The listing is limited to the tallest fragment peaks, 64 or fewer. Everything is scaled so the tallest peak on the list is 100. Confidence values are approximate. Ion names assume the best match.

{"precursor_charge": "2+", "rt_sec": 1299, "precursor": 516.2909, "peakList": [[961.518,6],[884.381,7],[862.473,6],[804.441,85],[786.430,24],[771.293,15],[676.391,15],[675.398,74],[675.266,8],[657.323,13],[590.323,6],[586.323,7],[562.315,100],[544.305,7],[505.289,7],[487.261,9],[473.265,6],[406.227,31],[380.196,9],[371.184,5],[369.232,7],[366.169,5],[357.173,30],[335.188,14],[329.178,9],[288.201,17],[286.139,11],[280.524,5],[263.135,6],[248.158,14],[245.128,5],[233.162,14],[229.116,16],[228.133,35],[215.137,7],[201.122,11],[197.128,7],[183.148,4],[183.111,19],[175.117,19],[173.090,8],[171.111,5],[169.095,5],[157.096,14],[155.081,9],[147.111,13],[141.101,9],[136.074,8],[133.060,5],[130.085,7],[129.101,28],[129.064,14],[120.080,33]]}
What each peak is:
147.11	y(1)
248.16	y(2)
335.19	y(3)
406.23	y(4)
505.29	y(5)
562.32	y(6)
675.40	y(7)
804.44	y(8)
129.06	b(2)
228.13	b(3)
357.17	b(4)
129.10	y(1)-H2O
130.09	y(1)-NH3
544.31	y(6)-H2O
786.43	y(8)-H2O
329.18	a(4)
157.10	internal GV
171.11	internal IG
201.12	internal VE-CO
229.12	internal VE
286.14	internal GVE
Assignment: AGVEIGVASTK (0.99)
PTMs: none
Precursor mass error: +1.3 ppm
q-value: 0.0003
Order not shown by the fragments: A1-G2

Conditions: Protein digestion was performed with trypsin. Acquisition: HCD on Orbitrap Exploris 480.